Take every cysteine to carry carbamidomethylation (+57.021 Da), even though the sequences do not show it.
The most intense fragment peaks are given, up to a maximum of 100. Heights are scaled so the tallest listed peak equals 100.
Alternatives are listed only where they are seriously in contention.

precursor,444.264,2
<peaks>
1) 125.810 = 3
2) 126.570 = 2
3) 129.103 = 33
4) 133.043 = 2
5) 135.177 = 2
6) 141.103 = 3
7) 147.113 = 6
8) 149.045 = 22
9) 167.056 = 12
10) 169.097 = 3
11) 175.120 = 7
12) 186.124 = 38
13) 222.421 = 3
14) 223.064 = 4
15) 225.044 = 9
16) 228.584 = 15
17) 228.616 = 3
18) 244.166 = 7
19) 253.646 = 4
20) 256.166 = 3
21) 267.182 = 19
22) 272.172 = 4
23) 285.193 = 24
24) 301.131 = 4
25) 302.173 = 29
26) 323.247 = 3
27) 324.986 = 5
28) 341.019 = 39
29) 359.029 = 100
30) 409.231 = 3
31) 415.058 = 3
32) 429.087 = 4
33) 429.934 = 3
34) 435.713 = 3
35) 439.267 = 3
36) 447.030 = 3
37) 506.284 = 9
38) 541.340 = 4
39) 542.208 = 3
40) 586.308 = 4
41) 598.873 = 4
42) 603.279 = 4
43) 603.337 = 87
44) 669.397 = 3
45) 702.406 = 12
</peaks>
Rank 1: GKVPPHPR
Estimated confidence: 0.99
Runners-up: none close
PTMs: none
Theoretical neutral mass: 886.5137 Da
Intensity explained: 43%
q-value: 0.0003
Protein's organism: Homo sapiens
Order not fixed by the main ion series: G1-K2
Peaks accounted for:
169.10 → b2-NH3
175.12 → y1
186.12 → b2
253.65 → y4^2
267.18 → b3-H2O
272.17 → y2
285.19 → b3
302.17 → y5^2
409.23 → y3
506.28 → y4
586.31 → y5-NH3
603.34 → y5
702.41 → y6

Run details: Organism of origin: Homo sapiens. Experimental condition: material: stress granule immunoprecipitate; genotype: FUS P525L; treatment: anti-GFP pull-down (GFP-G3BP1); stress: sodium arsenite 0.5 mM. Peptides were generated by digestion with trypsin. The instrument in this experiment was Orbitrap Exploris 480; ions were fragmented by HCD.